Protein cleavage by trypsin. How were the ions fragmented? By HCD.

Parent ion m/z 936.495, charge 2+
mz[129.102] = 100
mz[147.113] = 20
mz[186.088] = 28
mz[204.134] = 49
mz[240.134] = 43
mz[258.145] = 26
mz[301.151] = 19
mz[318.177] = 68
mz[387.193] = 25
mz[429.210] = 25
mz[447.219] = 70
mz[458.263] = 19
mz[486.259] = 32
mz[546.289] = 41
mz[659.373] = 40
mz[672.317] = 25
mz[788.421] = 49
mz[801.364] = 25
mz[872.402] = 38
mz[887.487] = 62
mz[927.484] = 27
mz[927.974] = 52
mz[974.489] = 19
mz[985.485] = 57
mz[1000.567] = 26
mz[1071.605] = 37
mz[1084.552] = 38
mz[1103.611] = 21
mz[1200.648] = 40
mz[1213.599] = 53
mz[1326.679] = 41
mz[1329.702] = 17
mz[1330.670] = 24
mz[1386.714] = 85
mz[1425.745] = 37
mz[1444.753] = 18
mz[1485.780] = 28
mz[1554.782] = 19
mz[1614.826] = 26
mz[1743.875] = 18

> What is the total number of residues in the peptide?
Its length is 17 residues.

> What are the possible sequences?
KEEVGEEAIVELVENGK [high]

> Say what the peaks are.
129.102 y1-H2O | 147.113 y1 | 204.134 y2 | 240.134 b2-H2O | 258.145 b2 | 301.151 y3-NH3 | 318.177 y3 | 429.210 y4-H2O | 447.219 y4 | 458.263 a4 | 486.259 b4 | 546.289 y5 | 659.373 y6 | 672.317 b6 | 788.421 y7 | 801.364 b7 | 872.402 b8 | 887.487 y8 | 927.484 parent-H2O++ | 927.974 parent-NH3++ | 985.485 b9 | 1000.567 y9 | 1071.605 y10 | 1084.552 b10 | 1200.648 y11 | 1213.599 b11 | 1326.679 b12 | 1329.702 y12 | 1386.714 y13 | 1425.745 b13 | 1485.780 y14 | 1554.782 b14 | 1614.826 y15 | 1743.875 y16

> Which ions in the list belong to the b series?
b2, b4, b6, b7, b8, b9, b10, b11, b12, b13 and b14.